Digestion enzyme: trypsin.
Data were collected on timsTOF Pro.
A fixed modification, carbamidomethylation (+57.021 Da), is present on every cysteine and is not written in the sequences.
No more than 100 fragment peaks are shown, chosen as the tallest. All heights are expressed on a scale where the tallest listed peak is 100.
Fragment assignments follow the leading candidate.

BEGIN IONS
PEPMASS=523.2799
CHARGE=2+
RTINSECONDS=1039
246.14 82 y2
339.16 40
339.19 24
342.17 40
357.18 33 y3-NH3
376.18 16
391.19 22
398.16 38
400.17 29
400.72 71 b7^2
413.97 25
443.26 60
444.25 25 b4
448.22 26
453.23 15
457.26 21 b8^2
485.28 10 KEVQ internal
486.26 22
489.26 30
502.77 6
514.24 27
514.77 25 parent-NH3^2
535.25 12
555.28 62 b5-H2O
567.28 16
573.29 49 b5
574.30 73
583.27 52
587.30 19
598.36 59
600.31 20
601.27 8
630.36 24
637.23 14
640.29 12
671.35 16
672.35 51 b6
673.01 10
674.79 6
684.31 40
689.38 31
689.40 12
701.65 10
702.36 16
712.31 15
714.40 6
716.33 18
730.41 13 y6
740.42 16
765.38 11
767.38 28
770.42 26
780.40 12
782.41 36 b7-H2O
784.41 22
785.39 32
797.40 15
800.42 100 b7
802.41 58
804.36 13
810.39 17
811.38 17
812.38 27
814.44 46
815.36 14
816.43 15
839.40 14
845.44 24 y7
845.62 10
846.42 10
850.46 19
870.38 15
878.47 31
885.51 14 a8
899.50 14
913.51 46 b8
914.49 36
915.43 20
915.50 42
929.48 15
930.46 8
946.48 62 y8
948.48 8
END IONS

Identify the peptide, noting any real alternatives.
VTDKEVQIN
Assignment confidence: confident

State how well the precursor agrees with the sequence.
Expected m/z 523.2798; deviation +0.1 ppm.

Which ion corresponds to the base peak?
The identity of the m/z 800.42 peak is b7: the first 7 residues (VTDKEVQ), charge 1+.